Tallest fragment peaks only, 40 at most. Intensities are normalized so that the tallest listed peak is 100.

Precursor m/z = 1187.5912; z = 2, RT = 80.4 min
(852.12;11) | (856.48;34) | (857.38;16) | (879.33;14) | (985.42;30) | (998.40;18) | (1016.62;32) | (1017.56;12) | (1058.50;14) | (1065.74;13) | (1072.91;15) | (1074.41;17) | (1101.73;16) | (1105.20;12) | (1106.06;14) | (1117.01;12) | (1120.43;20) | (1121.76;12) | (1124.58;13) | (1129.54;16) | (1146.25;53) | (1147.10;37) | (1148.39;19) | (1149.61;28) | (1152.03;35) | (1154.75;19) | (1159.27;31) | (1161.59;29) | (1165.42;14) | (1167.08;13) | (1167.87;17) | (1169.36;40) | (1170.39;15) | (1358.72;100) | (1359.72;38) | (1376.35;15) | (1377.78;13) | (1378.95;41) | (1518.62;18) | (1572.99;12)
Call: IDAWNSDTLPIYEPGLDEVVK (prob. 90%)
Molecular formula: C108H164N24O36; Calculated monoisotopic mass: 2373.1740 Da; Precursor error: -2.6 ppm; Matched intensity: 35%; Bonds covered: 5 of 20; Measured neutral mass: 2373.168 Da
Labelled peaks:
(852.12;11) <?> | (856.48;34) <y(8)> | (857.38;16) <y(8)+i> | (879.33;14) <?> | (985.42;30) <y(9)> | (998.40;18) <b(9)-18> | (1016.62;32) <b(9)> | (1017.56;12) <b(9)+i> | (1058.50;14) <?> | (1065.74;13) <?> | (1072.91;15) <?> | (1074.41;17) <?> | (1101.73;16) <?> | (1105.20;12) <?> | (1106.06;14) <?> | (1117.01;12) <?> | (1120.43;20) <?> | (1121.76;12) <?> | (1124.58;13) <?> | (1129.54;16) <?> | (1146.25;53) <?> | (1147.10;37) <?> | (1148.39;19) <y(10)> | (1149.61;28) <?> | (1152.03;35) <?> | (1154.75;19) <?> | (1159.27;31) <?> | (1161.59;29) <?> | (1165.42;14) <?> | (1167.08;13) <?> | (1167.87;17) <?> | (1169.36;40) <?> | (1170.39;15) <?> | (1358.72;100) <y(12)> | (1359.72;38) <y(12)+i> | (1376.35;15) <?> | (1377.78;13) <?> | (1378.95;41) <?> | (1518.62;18) <b(13)> | (1572.99;12) <y(14)>

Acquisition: Enzyme: trypsin. Which fragmentation method? CID. Fragment tolerance: 0.5 m/z.